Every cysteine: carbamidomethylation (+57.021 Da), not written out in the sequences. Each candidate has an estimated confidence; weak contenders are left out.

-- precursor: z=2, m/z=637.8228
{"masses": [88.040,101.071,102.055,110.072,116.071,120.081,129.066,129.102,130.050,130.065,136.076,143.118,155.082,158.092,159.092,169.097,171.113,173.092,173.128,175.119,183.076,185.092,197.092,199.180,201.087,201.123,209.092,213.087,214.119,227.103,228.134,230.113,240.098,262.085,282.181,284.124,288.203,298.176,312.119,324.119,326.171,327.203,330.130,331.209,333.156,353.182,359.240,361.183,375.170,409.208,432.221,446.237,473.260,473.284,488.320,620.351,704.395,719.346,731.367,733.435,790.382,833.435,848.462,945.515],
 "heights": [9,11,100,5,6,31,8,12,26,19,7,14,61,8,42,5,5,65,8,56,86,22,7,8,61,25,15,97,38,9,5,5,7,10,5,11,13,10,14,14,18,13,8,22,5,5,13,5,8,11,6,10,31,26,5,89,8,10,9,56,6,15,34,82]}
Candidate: EAEPDIFNAIR (almost certain, 99%)
Chemical formula: C56H87N15O19
Calculated mass: 1273.6303 Da
Share of listed intensity explained: 66%
Bond coverage: 9 of 10
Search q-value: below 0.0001
Organism: Aliivibrio salmonicida
Stretches of unproven order: E1-A2
Annotation:
imm(D): 88.040
a1: 102.055
imm(F): 120.081
y1-NH3: 158.092
a2: 173.092
y1: 175.119
b2-H2O: 183.076
internal PD-CO: 185.092
b2: 201.087
internal EP-H2O: 209.092
internal PD: 213.087
internal EP: 227.103
y2: 288.203
b3-H2O: 312.119
internal PDI: 326.171
b3: 330.130
internal FNA: 333.156
y3: 359.240
internal IFNA: 446.237
y8^2+: 473.260
y4: 473.284
y5: 620.351
y6: 733.435
y7: 848.462
y8: 945.515

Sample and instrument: Species sampled: Aliivibrio salmonicida LFI1238. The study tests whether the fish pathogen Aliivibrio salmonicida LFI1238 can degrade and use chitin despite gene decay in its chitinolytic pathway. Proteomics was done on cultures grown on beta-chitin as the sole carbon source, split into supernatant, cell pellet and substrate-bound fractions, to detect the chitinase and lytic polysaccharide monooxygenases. Protein digestion was performed with trypsin. Note that the data were acquired on Q Exactive with HCD fragmentation.